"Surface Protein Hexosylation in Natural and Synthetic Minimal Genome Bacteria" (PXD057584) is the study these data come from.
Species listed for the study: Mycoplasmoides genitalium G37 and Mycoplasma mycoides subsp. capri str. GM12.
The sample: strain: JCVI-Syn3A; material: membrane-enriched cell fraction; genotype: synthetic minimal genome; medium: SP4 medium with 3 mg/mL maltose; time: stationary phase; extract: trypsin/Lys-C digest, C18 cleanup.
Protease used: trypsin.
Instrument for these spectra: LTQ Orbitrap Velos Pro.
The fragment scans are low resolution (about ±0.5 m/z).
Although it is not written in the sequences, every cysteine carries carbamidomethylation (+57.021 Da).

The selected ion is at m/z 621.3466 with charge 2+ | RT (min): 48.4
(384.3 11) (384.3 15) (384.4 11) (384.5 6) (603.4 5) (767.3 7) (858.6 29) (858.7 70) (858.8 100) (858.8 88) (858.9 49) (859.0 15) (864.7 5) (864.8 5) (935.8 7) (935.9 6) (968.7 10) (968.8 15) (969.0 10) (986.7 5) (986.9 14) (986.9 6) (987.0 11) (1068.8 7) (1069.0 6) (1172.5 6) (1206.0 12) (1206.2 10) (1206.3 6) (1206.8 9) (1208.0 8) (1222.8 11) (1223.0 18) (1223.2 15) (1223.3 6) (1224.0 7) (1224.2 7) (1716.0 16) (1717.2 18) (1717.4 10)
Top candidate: VGVQPDGTVITR, possible
Fragment assignments: 858.8 y8 | 968.8 y9-H2O | 384.3 b4 | 986.9 y9 | 1068.8 y10-NH3